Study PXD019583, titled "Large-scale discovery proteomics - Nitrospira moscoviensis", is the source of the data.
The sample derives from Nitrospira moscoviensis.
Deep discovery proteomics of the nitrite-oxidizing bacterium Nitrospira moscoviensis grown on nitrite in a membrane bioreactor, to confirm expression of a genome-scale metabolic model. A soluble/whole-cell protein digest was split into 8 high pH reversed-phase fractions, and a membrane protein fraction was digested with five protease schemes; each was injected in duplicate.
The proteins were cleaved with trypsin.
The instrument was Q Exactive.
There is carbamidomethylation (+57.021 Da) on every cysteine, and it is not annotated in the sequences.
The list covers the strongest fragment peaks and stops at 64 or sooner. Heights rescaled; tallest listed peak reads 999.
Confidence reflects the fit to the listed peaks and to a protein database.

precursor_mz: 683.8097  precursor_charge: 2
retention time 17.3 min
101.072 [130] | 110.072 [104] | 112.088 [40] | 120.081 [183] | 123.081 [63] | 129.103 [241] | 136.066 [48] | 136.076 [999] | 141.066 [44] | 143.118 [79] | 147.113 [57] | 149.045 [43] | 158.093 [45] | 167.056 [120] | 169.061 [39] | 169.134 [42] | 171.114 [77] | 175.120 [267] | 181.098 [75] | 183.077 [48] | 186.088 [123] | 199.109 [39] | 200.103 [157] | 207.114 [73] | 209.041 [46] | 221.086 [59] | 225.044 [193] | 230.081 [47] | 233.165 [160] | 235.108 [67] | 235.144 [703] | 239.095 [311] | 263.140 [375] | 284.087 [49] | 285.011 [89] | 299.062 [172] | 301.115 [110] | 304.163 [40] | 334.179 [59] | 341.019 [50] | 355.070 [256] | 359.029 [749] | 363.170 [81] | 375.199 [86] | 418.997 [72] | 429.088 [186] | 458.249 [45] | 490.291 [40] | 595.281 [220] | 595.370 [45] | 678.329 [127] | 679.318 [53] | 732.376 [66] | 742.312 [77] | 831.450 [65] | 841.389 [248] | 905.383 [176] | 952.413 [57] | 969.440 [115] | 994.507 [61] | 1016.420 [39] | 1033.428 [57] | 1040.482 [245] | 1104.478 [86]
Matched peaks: 175.120 -> y1 +R | 304.163 -> y2 +E | 375.199 -> y3 +A | 595.281 -> y5 +GY | 742.312 -> y6 +M[Oxidation] | 905.383 -> y7 +Y | 1033.428 -> y8 +Q | 1104.478 -> y9 +A | 263.140 -> b2 +VY | 334.179 -> b3 +A | 158.093 -> y1-NH3 | 841.389 -> y7-CH4SO | 969.440 -> y8-CH4SO | 1016.420 -> y8-NH3 | 1040.482 -> y9-CH4SO | 235.144 -> a2 | 363.170 -> int. YAQ | 101.072 -> imm(Q) | 112.088 -> imm(R-NH3) | 136.076 -> imm(Y)
Best hit: VYAQYM[Oxidation]GYAER
Confidence: very strong, 99%
Other possibilities: none
Formula: C61H87N15O19S; Calculated monoisotopic mass: 1365.6023 Da; Error: +1.8 ppm; Explained intensity: 46%; Bond coverage: 8 of 10; Measured neutral mass: 1365.605 Da; Stretches of unproven order: V1-Y2, G7-Y8